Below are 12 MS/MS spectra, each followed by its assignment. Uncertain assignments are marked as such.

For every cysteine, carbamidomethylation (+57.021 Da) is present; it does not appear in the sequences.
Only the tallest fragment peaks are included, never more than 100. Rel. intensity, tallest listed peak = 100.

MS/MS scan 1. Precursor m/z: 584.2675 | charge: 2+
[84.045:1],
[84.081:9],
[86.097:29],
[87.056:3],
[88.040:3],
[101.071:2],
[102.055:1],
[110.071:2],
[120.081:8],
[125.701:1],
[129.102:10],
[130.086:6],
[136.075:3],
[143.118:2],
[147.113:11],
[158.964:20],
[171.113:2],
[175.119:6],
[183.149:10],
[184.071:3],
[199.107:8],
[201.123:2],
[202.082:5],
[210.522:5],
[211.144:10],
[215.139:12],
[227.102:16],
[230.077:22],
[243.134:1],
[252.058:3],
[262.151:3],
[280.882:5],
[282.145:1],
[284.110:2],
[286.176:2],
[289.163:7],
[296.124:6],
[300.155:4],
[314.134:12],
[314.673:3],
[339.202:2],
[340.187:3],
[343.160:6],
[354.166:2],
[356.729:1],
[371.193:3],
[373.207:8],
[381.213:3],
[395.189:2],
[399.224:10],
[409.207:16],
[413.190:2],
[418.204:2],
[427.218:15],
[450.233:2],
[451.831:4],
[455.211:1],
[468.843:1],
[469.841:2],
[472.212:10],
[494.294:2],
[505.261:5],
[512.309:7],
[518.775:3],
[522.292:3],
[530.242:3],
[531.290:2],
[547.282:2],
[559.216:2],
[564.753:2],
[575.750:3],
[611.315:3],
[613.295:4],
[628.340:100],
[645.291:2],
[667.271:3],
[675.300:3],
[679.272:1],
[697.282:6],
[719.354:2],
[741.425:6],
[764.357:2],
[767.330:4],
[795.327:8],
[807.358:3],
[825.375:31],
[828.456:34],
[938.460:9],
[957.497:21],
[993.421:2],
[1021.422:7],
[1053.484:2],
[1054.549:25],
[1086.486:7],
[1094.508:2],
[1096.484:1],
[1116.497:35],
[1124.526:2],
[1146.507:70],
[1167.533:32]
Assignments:
* 84.08 = Imm-K-NH3
* 86.10 = Imm-L/I
* 87.06 = a1
* 88.04 = Imm-D
* 120.08 = Imm-F
* 129.10 = y1-H2O
* 130.09 = y1-NH3
* 147.11 = y1
* 202.08 = a2
* 230.08 = b2
* 343.16 = b3
* 395.19 = y3
* 413.19 = y7^2
* 575.75 = precursor-NH3^2
* 613.30 = y5
* 807.36 = y7-H2O
* 825.38 = y7
* 938.46 = y8
* 993.42 = a9
* 1021.42 = b9
* 1053.48 = y9
* 1167.53 = precursor
First choice: NDLPDAFPEK and a sodium ion in place of a proton (+21.982 Da), position not fixed by the fragments (probable, 90%)
Protein match: NADH-quinone oxidoreductase subunit D (nuoD, A0A2K5AP99)

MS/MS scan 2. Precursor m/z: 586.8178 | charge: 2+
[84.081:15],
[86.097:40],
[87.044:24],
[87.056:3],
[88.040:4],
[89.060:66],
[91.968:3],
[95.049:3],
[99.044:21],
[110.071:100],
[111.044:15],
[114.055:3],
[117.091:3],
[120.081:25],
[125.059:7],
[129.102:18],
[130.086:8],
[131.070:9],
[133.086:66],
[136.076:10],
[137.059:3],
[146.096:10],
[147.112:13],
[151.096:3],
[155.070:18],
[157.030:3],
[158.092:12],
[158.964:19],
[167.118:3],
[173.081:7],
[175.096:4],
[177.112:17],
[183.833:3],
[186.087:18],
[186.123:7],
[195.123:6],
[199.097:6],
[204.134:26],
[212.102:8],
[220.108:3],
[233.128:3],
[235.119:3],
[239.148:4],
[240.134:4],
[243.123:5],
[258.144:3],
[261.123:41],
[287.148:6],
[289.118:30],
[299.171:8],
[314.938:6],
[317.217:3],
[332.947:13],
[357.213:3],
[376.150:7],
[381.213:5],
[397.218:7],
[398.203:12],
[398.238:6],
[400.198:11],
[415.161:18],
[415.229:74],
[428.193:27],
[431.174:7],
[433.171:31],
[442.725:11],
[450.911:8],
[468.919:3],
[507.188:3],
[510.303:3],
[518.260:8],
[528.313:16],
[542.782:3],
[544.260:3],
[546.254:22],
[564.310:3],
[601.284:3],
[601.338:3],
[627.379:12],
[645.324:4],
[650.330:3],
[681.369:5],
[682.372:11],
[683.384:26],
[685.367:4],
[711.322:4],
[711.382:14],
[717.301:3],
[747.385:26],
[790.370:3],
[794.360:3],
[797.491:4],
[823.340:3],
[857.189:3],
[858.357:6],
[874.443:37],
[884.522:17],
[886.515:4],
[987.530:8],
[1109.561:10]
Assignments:
* 84.08 = Imm-K-NH3
* 86.10 = Imm-L/I
* 87.06 = Imm-N
* 88.04 = Imm-D
* 120.08 = Imm-F
* 129.10 = y1-H2O
* 130.09 = y1-NH3
* 146.10 = a1
* 147.11 = y1
* 186.12 = y2-H2O
* 204.13 = y2
* 240.13 = int. SGL-H2O
* 258.14 = int. SGL
* 261.12 = a2
* 289.12 = b2
* 357.21 = int. SGLV
* 376.15 = b3
* 397.22 = y4-H2O
* 398.20 = y4-NH3
* 415.16 = b4-H2O
* 415.23 = y4
* 433.17 = b4
* 518.26 = a5
* 528.31 = y5
* 546.25 = b5
* 627.38 = y6
* 645.32 = b6
* 797.49 = y8
* 884.52 = y9
First choice: (+26.02)-FDSGLVLPNGK (probable, 90%)
Cleavages seen: 8 of 10
Protein match: Cupredoxin (NCAV_1650, A0A2K5AT37)

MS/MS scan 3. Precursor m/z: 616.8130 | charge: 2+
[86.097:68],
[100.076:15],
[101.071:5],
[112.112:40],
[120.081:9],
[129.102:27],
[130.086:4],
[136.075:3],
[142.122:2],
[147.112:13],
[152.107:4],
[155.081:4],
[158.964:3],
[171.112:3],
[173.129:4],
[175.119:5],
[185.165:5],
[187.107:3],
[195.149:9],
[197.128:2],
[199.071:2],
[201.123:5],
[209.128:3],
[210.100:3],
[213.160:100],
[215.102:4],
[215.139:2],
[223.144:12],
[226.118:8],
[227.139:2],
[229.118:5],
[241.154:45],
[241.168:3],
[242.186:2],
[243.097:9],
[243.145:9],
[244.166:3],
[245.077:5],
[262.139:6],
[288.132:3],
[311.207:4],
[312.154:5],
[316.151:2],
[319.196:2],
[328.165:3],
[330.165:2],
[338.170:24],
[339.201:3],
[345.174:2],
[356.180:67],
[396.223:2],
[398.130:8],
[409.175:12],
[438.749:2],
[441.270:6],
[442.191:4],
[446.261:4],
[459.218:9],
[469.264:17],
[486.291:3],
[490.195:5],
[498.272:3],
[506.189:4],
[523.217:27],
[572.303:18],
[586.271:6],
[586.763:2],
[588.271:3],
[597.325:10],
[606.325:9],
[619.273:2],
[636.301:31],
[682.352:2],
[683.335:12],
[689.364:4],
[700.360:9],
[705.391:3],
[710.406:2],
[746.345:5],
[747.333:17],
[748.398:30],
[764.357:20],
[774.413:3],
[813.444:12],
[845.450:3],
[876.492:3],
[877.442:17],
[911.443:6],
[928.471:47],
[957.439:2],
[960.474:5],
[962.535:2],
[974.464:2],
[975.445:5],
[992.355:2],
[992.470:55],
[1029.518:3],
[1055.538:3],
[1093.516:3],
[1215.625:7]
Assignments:
* 86.10 = Imm-L/I
* 101.07 = Imm-Q
* 112.11 = a1
* 129.10 = y1-H2O
* 130.09 = y1-NH3
* 147.11 = y1
* 201.12 = int. DL-CO
* 213.16 = a2
* 223.14 = b2-H2O
* 229.12 = int. DL
* 241.15 = b2
* 262.14 = y2
* 312.15 = int. TDL-H2O
* 330.17 = int. TDL
* 338.17 = b3-H2O
* 345.17 = y3-CH4SO
* 356.18 = b3
* 409.18 = y3
* 441.27 = a4
* 459.22 = y4-CH4SO
* 469.26 = b4
* 490.20 = int. LNM(+15.99)D
* 506.19 = y4-NH3
* 523.22 = y4
* 572.30 = y5-CH4SO
* 597.33 = b5
* 619.27 = y5-NH3
* 636.30 = y5
* 700.36 = y6-CH4SO
* 710.41 = b6
* 746.35 = y6-H2O
* 747.33 = y6-NH3
* 764.36 = y6
* 813.44 = y7-CH4SO
* 877.44 = y7
* 928.47 = y8-CH4SO
* 974.46 = y8-H2O
* 975.45 = y8-NH3
* 992.47 = y8
* 1029.52 = y9-CH4SO
* 1093.52 = y9
First choice: (+26.02)-ITDLQLNM(+15.99)DK (probable, 85%)
Cleavages seen: 9 of 9
Protein match: YNCE-like beta-propeller domain-containing protein (NCAV_0415, A0A2K5APS5)

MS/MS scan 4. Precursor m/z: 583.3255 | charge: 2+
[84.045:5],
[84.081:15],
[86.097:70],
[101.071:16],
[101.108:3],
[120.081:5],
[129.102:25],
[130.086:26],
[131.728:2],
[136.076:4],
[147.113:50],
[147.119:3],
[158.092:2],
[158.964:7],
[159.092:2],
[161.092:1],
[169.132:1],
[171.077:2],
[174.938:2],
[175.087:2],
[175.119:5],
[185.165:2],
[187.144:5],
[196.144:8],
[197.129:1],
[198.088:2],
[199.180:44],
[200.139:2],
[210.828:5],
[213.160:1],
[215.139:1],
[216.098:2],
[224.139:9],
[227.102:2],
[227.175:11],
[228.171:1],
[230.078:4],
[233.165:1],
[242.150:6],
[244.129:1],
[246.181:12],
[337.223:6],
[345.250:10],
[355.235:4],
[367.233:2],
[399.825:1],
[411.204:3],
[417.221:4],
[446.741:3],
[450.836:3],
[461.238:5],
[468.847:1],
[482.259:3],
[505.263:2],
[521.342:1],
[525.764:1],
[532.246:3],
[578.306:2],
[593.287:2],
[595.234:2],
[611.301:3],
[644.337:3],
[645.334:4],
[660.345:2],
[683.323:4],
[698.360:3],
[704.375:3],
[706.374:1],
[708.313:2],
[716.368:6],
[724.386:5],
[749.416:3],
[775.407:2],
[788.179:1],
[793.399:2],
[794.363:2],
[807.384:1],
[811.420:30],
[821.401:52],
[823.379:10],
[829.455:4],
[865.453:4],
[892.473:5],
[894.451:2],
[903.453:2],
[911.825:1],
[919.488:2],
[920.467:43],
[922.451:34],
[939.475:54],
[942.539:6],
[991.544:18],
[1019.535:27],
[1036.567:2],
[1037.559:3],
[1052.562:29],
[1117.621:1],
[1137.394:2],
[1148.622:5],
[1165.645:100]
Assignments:
* 84.05 = Imm-E-H2O
* 84.08 = Imm-K-NH3
* 86.10 = Imm-L/I
* 101.07 = Imm-Q
* 101.11 = Imm-K
* 129.10 = y1-H2O
* 130.09 = y1-NH3
* 147.11 = y1
* 198.09 = int. QS-H2O
* 199.18 = a2
* 216.10 = int. QS
* 227.18 = b2
* 228.17 = y2-H2O
* 242.15 = int. LQ
* 246.18 = y2
* 337.22 = b3-H2O
* 345.25 = y3
* 355.24 = b3
* 461.24 = y8-H2O^2
* 482.26 = y4
* 593.29 = y5-H2O
* 611.30 = y5
* 706.37 = y6-H2O
* 724.39 = y6
* 793.40 = a7
* 811.42 = y7
* 821.40 = b7
* 892.47 = a8
* 920.47 = b8
* 922.45 = y8-NH3
* 939.48 = y8
* 991.54 = a9
* 1019.54 = b9
* 1052.56 = y9
* 1165.65 = precursor
First choice: LLQSIEDVVK, carrying a sodium ion in place of a proton (+21.982 Da) at an undetermined site (probable, 90%)
Protein match: A-type ATP synthase subunit I (NCAV_0070, A0A2K5ANQ4)

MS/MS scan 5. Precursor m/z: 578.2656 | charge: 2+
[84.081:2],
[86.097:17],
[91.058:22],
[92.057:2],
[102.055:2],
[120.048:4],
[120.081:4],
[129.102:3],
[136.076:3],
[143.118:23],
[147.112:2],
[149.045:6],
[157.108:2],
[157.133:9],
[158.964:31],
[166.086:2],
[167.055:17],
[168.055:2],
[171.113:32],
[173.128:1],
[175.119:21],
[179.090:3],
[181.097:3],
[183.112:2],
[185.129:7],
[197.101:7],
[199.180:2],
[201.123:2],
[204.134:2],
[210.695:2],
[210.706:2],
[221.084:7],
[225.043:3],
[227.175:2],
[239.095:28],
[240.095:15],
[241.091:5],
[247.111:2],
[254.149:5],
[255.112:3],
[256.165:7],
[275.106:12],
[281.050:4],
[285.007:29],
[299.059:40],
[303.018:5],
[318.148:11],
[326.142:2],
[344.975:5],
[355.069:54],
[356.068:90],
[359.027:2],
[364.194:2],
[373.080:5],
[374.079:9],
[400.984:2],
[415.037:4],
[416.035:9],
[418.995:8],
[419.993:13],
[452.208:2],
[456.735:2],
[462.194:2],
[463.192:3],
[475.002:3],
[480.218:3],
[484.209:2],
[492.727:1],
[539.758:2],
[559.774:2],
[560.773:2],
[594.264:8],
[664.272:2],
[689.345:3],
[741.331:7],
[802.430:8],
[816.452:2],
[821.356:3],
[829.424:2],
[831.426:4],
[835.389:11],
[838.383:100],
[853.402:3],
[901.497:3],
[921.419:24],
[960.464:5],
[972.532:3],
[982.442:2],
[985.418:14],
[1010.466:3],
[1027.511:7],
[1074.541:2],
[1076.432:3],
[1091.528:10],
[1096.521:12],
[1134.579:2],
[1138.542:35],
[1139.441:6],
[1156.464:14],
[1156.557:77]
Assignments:
* 120.08 = Imm-F
* 143.12 = a2
* 157.11 = y1-H2O
* 171.11 = b2
* 175.12 = y1
* 254.15 = b3-CH4SO
* 318.15 = b3
* 463.19 = y3-NH3
* 480.22 = y3
* 484.21 = y7-H2O^2
* 594.26 = y4
* 664.27 = int. PFNW(+3.99)D
* 741.33 = y5
* 821.36 = y6-NH3
* 838.38 = y6
* 921.42 = y7-CH4SO
* 985.42 = y7
First choice: AVM(+15.99)PFNW(+3.99)DR (probable, 90%)
Cleavages seen: 6 of 8
Protein match: Putative S-layer domain protein (NCAV_1577, A0A2K5ASX3)

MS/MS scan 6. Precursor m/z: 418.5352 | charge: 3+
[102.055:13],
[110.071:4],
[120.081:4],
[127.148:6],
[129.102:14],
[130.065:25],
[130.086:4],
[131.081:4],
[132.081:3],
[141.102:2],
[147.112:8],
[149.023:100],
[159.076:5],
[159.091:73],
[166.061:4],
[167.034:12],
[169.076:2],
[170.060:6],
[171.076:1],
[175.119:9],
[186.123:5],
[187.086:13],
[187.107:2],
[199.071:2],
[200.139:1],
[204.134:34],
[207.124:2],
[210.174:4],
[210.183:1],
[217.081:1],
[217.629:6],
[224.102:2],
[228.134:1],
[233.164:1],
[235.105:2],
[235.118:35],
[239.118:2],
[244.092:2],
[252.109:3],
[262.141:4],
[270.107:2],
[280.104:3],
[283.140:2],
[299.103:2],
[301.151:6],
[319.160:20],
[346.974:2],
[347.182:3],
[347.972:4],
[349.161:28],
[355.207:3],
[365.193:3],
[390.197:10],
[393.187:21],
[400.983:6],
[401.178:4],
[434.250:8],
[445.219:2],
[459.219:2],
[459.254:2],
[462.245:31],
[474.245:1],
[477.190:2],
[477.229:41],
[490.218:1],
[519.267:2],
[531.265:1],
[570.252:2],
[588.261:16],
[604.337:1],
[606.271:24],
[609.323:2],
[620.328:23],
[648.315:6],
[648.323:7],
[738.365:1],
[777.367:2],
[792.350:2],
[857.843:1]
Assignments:
* 102.06 = Imm-E
* 110.07 = Imm-H
* 129.10 = y1-H2O
* 130.09 = y1-NH3
* 131.08 = int. SA-CO
* 147.11 = y1
* 159.08 = int. SA
* 159.09 = Imm-W
* 186.12 = y2-H2O
* 187.09 = y4-NH3^2
* 187.11 = y2-NH3
* 199.07 = int. ES-H2O
* 200.14 = int. NL-CO
* 204.13 = y2
* 207.12 = a2
* 217.08 = int. ES
* 228.13 = int. NL
* 235.12 = b2
* 239.12 = y5^2
* 244.09 = int. ADG
* 252.11 = int. HN
* 301.15 = y3-H2O
* 319.16 = y3
* 349.16 = b3
* 365.19 = int. HNL
* 390.20 = y4
* 434.25 = a4
* 445.22 = b4-NH3
* 459.22 = y5-H2O
* 462.25 = b4
* 477.23 = y5
* 588.26 = y6-H2O
* 606.27 = y6
* 620.33 = a5
* 648.32 = b5
* 777.37 = b6
* 792.35 = y7
First choice: PHNLWESADGK (secure, 99%)
Cleavages seen: 9 of 10
Protein match: YNCE-like beta-propeller domain-containing protein (NCAV_0415, A0A2K5APS5)

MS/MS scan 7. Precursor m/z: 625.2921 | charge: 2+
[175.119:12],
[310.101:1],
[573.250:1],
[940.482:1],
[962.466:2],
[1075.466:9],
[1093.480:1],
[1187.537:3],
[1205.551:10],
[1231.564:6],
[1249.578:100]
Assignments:
* 175.12 = y1
* 310.10 = b3
* 940.48 = y8
* 1075.47 = b10
* 1249.58 = precursor
First choice: TGEGETHLIDR, carrying a sodium ion in place of a proton (+21.982 Da) at an undetermined site (uncertain, 40%)

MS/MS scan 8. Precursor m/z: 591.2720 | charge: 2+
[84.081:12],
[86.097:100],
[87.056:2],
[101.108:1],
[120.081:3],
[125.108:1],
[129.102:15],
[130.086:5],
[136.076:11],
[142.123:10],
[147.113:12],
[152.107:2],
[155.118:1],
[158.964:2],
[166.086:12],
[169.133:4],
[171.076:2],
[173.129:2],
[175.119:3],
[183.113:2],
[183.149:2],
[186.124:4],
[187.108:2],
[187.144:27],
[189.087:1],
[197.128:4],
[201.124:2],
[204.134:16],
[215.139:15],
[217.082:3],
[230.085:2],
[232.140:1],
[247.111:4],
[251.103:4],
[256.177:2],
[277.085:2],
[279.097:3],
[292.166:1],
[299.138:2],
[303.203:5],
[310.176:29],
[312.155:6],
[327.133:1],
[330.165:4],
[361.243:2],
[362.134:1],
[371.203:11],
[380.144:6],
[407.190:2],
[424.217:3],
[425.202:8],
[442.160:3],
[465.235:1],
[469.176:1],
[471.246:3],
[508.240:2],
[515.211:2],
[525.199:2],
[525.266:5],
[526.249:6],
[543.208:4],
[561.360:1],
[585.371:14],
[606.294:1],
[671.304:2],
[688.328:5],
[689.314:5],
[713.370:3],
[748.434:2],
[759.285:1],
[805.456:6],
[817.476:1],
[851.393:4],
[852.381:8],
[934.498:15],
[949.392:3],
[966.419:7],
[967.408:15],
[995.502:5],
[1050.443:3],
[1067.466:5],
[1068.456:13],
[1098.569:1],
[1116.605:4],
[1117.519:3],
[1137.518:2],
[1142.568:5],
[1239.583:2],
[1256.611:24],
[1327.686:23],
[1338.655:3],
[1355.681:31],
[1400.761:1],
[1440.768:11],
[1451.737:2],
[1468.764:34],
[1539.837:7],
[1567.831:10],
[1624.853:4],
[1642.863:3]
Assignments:
* 84.08 = Imm-K-NH3
* 86.10 = Imm-L/I
* 101.11 = Imm-K
* 129.10 = y1-H2O
* 130.09 = y1-NH3
* 136.08 = Imm-Y
* 147.11 = y1
* 187.14 = a2
* 197.13 = b2-H2O
* 215.14 = b2
* 292.17 = y2-H2O
* 310.18 = y2
* 312.16 = b3-H2O
* 330.17 = b3
* 362.13 = int. TDY-H2O
* 380.14 = int. TDY
* 407.19 = y3-H2O
* 425.20 = y3
* 442.16 = int. DYY
* 508.24 = y4-H2O
* 526.25 = y4
* 543.21 = int. TDYY
* 671.30 = y5-H2O
* 689.31 = y5
* 852.38 = y6
* 949.39 = y7-H2O
* 967.41 = y7
* 1050.44 = y8-H2O
* 1068.46 = y8
First choice: ITDYYTN(+0.98)YK (probable, 95%)
Cleavages seen: 8 of 8
Protein match: K(+)-insensitive pyrophosphate-energized proton pump (hppA, A0A2K5AQX4)

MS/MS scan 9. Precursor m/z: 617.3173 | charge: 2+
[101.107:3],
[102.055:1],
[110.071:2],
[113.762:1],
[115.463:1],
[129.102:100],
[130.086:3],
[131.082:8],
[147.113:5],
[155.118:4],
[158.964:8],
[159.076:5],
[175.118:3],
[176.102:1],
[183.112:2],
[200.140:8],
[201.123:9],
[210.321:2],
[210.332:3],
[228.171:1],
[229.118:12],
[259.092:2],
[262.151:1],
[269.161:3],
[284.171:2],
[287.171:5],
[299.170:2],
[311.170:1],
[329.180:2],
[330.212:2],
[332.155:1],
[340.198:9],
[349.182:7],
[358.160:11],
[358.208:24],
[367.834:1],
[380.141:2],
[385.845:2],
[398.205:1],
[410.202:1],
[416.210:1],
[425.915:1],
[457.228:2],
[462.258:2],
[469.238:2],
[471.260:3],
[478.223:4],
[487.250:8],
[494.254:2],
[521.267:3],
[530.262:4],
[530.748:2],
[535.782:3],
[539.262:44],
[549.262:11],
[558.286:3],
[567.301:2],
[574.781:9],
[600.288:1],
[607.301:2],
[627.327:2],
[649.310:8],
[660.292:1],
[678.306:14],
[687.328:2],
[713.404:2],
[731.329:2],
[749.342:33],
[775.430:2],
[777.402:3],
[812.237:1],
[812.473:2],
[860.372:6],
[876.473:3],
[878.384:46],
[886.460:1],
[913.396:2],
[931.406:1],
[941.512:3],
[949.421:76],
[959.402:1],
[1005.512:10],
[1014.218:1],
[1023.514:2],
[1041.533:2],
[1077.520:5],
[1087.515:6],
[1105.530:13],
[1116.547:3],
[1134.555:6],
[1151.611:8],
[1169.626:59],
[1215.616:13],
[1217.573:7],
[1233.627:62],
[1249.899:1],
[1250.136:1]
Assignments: no ion series assigned
First choice: no peptide assigned

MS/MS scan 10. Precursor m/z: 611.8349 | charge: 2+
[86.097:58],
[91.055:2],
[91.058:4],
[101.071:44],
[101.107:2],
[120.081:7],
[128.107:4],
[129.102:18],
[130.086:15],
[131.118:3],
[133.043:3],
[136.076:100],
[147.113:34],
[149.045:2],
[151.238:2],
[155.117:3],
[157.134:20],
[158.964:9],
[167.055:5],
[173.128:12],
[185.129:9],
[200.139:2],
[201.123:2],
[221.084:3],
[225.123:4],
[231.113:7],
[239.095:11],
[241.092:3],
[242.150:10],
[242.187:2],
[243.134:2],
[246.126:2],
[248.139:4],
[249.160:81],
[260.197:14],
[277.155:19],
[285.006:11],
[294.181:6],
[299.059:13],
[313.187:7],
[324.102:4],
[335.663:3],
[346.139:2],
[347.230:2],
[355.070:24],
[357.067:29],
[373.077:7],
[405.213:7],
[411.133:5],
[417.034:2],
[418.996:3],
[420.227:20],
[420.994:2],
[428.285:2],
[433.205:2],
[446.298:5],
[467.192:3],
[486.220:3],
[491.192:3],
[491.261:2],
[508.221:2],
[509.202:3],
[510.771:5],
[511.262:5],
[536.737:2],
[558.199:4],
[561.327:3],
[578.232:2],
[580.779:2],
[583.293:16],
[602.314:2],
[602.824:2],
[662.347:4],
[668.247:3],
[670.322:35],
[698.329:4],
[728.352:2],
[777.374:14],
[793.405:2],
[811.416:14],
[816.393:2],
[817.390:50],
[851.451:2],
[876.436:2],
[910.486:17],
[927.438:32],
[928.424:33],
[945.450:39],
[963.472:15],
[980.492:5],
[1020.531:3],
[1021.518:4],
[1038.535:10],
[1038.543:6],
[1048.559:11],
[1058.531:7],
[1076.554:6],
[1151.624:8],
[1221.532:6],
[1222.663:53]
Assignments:
* 86.10 = Imm-L/I
* 101.07 = Imm-Q
* 101.11 = Imm-K
* 129.10 = y1-H2O
* 130.09 = y1-NH3
* 147.11 = y1
* 157.13 = a2
* 185.13 = b2
* 242.19 = y2-H2O
* 260.20 = y2
* 313.19 = b3
* 347.23 = y3
* 428.29 = y4-H2O
* 446.30 = y4
* 510.77 = y9-H2O^2
* 511.26 = y9-NH3^2
* 561.33 = y5
* 602.82 = precursor-H2O^2
* 662.35 = b6
* 698.33 = y6
* 777.37 = b7
* 793.41 = y7-H2O
* 811.42 = y7
* 876.44 = b8
* 910.49 = y8
* 963.47 = b9
* 1020.53 = y9-H2O
* 1021.52 = y9-NH3
* 1038.54 = y9
* 1048.56 = a10
* 1076.55 = b10
* 1151.62 = y10
* 1222.66 = precursor
First choice: ALQVLDDVSIK with a sodium ion in place of a proton (+21.982 Da); the site is not settled (probable, 90%)
Protein match: Thermosome subunit (ths, A0A2K5ANY4)

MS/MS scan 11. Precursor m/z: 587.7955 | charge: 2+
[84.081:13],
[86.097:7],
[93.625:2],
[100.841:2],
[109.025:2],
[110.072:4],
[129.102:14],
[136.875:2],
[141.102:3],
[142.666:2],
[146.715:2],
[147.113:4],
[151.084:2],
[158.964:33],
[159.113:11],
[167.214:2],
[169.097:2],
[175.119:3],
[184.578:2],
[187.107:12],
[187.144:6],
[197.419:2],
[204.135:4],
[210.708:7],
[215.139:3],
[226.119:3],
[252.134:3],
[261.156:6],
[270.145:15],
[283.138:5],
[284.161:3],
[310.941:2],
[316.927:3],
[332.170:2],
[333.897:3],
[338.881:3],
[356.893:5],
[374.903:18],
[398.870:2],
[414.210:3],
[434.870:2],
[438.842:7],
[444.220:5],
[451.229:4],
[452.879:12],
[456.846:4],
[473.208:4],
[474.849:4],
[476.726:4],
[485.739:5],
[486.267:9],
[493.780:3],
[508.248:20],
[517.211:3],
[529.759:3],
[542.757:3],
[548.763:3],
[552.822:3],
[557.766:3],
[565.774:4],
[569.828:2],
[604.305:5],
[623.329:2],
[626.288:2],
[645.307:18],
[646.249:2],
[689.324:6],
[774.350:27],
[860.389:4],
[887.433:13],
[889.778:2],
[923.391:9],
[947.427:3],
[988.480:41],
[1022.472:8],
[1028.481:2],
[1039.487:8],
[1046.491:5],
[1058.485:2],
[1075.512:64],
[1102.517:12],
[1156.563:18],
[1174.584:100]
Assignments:
* 84.08 = Imm-K-NH3
* 86.10 = Imm-L/I
* 110.07 = Imm-H
* 129.10 = y1-H2O
* 147.11 = y1
* 159.11 = a2
* 169.10 = b2-H2O
* 187.11 = b2
* 204.14 = y2
* 261.16 = y3
* 270.15 = b3-H2O
* 283.14 = int. PQG
* 444.22 = y8^2
* 485.74 = y9-H2O^2
* 486.27 = y5
* 623.33 = y6
* 689.32 = b6
* 774.35 = y7
* 887.43 = y8
* 988.48 = y9
* 1028.48 = b10
* 1058.49 = y10-NH3
* 1075.51 = y10
* 1174.58 = precursor
First choice: VSTIEHPQGGK + a sodium ion in place of a proton (+21.982 Da) (site open) (probable, 90%)
Protein match: Uncharacterized protein (NCAV_1162, A0A2K5ARU7)

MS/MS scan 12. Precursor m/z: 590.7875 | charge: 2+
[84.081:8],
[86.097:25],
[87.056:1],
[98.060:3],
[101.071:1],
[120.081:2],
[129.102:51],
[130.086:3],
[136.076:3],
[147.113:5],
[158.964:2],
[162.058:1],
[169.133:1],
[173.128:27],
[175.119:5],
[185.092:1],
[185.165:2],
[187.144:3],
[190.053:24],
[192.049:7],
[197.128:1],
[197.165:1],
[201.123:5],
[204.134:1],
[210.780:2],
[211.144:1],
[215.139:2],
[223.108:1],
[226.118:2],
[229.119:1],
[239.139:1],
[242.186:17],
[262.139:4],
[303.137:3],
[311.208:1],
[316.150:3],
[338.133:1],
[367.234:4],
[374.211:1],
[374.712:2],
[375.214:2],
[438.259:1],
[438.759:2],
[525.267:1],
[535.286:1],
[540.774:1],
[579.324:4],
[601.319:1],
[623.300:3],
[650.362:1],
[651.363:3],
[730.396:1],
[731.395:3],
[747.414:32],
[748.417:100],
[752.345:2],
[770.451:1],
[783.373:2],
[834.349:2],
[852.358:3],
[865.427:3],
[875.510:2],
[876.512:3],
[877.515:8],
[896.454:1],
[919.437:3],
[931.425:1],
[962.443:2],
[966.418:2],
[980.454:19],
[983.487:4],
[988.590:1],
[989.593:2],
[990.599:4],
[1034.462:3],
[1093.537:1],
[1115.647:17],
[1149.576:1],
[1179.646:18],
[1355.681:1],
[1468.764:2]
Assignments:
* 84.08 = Imm-K-NH3
* 86.10 = Imm-L/I
* 129.10 = y1-H2O
* 130.09 = y1-NH3
* 147.11 = y1
* 173.13 = a2
* 201.12 = b2
* 262.14 = y2
* 316.15 = b3
* 601.32 = y5
* 752.35 = y6
* 865.43 = y7
* 919.44 = b8
* 962.44 = y8-H2O
* 980.45 = y8
* 1034.46 = b9
* 1093.54 = y9
First choice: SIDIEPLEDK, carrying a sodium ion in place of a proton (+21.982 Da) at an undetermined site (favoured, 75%)

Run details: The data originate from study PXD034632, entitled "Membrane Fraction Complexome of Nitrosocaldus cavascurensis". The sample was taken from Candidatus Nitrosocaldus cavascurensis. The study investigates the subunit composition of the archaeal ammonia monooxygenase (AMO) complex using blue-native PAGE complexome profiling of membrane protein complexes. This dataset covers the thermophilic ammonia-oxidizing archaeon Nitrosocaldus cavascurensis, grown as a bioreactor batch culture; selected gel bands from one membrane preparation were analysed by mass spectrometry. enzyme=trypsin. Measured on Q Exactive HF. Fragment m/z values are singly charged equivalents where a charge could be assigned, and as recorded otherwise.